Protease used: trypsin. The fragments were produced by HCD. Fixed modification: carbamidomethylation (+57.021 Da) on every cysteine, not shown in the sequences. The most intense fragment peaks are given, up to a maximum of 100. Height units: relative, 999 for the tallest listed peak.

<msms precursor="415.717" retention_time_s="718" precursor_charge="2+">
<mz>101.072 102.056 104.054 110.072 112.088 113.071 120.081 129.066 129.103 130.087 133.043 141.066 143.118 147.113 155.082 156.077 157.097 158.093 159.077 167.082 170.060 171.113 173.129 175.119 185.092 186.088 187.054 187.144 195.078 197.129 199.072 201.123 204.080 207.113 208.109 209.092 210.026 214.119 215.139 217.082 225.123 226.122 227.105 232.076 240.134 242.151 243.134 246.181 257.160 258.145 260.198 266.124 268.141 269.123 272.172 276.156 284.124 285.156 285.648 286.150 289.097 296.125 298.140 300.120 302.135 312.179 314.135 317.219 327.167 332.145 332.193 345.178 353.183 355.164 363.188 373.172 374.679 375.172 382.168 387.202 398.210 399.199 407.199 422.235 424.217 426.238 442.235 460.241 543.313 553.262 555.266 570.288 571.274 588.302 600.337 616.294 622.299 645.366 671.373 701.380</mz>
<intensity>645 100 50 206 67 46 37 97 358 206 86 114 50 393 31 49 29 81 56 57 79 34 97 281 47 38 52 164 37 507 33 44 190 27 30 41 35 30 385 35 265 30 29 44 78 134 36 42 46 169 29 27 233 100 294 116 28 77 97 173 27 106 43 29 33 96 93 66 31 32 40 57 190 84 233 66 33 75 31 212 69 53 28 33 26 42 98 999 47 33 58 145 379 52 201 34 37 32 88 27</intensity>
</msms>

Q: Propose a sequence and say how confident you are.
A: ELQPSEK
How sure: firm

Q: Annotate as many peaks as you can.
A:
101.072	Q immonium
102.056	a1
129.103	y1-H2O
130.087	y1-NH3
147.113	y1
215.139	a2
225.123	b2-H2O
243.134	b2
258.145	y2-H2O
276.156	y2
285.648	y5-H2O++
296.125	internal PSE-H2O
314.135	internal PSE
345.178	y3-H2O
353.183	b3-H2O
363.188	y3
426.238	internal LQPS
442.235	y4-H2O
460.241	y4
570.288	y5-H2O
571.274	y5-NH3
588.302	y5
701.380	y6

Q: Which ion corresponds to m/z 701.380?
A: m/z 701.380: y6, the last 6 residues (LQPSEK), charge 1+.

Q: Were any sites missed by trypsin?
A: Zero missed sites.

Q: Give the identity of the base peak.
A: m/z 460.241 is due to y4, that is, the last 4 residues (PSEK), charge 1+.

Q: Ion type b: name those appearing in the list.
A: b2.